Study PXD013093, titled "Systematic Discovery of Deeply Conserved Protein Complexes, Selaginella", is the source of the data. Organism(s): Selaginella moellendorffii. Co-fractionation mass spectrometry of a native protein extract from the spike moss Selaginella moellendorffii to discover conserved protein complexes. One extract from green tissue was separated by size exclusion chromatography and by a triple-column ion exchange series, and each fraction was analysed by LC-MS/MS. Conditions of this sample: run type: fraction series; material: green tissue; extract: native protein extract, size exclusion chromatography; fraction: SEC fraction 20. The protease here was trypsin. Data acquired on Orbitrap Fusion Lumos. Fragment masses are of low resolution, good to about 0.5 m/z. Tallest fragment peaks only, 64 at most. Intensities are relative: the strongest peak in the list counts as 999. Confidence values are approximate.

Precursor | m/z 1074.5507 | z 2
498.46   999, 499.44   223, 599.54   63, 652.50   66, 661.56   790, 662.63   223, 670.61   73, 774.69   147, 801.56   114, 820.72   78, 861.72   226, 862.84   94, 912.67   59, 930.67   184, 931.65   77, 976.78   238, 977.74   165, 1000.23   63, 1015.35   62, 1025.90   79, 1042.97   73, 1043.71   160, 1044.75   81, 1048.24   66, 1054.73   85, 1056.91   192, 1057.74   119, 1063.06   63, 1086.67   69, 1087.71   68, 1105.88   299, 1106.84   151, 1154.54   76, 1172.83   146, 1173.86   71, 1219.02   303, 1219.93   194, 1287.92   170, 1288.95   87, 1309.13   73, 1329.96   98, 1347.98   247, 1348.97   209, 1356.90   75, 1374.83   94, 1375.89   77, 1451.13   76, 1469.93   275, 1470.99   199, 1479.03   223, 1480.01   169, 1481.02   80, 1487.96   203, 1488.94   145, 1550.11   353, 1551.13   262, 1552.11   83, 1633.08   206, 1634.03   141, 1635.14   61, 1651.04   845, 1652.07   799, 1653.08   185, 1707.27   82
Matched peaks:
- y4, 498.46
- y5, 661.56
- y6, 774.69
- y7, 861.72
- y8, 976.78
- y9, 1105.88
- y10, 1219.02
- y11, 1347.98
- y12, 1479.03
- y13, 1550.11
- b6, 599.54
- b7, 670.61
- b8, 801.56
- b9, 930.67
- b10, 1043.71
- b11, 1172.83
- b12, 1287.92
- b13, 1374.83
- b14, 1487.96
- b15, 1651.04
- y11-H2O, 1329.96
- b7-H2O, 652.50
- b9-H2O, 912.67
- b13-H2O, 1356.90
- b14-H2O, 1469.93
- b15-H2O, 1633.08
- y4 isotope, 499.44
- y5 isotope, 662.63
- y7 isotope, 862.84
- b9 isotope, 931.65
- y8 isotope, 977.74
- b10 isotope, 1044.75
- y9 isotope, 1106.84
- b11 isotope, 1173.86
- y10 isotope, 1219.93
- b12 isotope, 1288.95
- y11 isotope, 1348.97
- b13 isotope, 1375.89
- b14-H2O isotope, 1470.99
- y12 isotope, 1480.01
- b14 isotope, 1488.94
- y13 isotope, 1551.13
- b15-H2O isotope, 1634.03
- b15 isotope, 1652.07
Putative peptide: EALEGVAMELEDSLYPLLR
Est. probability: 0.99
Alternative assignments: none close
Modified residues: none
Calculated mass: 2147.0820 Da
Precursor mass error: +2.2 ppm
Matched intensity: 85%
Cleavages seen: 10 of 18
Measured neutral mass: 2147.087 Da
Order not shown by the fragments: E1-V6, P16-R19